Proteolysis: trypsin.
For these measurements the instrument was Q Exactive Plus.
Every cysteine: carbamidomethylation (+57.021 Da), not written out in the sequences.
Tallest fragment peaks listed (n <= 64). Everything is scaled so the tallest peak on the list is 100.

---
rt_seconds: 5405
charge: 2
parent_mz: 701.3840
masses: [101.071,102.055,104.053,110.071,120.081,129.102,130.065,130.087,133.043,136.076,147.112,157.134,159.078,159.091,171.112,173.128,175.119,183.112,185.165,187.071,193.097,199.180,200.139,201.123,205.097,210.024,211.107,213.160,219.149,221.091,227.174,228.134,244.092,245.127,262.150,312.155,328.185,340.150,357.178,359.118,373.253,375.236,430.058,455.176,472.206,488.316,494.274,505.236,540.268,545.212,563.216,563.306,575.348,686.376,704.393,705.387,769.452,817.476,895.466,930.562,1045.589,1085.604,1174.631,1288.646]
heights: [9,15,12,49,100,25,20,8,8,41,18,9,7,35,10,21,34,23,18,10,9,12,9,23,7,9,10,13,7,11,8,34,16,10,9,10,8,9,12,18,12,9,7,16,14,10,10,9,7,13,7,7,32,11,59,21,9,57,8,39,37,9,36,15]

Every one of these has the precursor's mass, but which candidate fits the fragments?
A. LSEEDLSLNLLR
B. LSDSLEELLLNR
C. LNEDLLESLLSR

The peptide is LNEDLLESLLSR (C). Matched fragment ions of the b and y series: 2 for A, 2 for B and 13 for C.

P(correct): 99%
Labelled peaks:
| m/z | ion |
|---|---|
| 102.055 | imm. E |
| 175.119 | y1 |
| 200.139 | a2 |
| 211.107 | b2-NH3 |
| 228.134 | b2 |
| 245.127 | y2-NH3 |
| 262.150 | y2 |
| 340.150 | b3-NH3 |
| 357.178 | b3 |
| 359.118 | internal-NED |
| 375.236 | y3 |
| 455.176 | b4-NH3 |
| 472.206 | b4 |
| 488.316 | y4 |
| 575.348 | y5 |
| 686.376 | y6-H2O |
| 704.393 | y6 |
| 817.476 | y7 |
| 930.562 | y8 |
| 1045.589 | y9 |
| 1174.631 | y10 |